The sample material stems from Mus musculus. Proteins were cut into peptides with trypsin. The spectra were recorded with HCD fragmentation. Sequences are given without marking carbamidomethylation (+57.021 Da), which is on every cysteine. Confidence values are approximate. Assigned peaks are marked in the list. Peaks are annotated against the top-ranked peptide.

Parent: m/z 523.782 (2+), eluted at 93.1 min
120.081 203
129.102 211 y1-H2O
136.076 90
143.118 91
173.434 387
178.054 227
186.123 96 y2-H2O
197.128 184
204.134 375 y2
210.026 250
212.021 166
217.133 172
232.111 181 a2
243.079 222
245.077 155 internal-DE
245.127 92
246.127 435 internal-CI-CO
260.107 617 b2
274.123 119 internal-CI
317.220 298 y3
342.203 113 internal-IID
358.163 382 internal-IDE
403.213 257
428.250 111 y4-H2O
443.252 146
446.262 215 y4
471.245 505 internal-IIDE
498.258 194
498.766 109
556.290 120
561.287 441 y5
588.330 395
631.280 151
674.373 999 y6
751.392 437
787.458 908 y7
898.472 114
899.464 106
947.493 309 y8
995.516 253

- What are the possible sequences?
    VCIIDEIGK	almost certain, 99%

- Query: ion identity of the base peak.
  The peak at m/z 674.373 comes from y6, that is, the last 6 residues (IDEIGK), charge 1+.

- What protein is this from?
  Cancer-related nucleoside-triphosphatase homolog (Ntpcr, Q9CQA9), residues 109 to 117.

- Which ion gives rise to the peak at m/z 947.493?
  mz=947.493; ion=y8; description=the last 8 residues (CIIDEIGK), charge 1+

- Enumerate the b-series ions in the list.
  b2.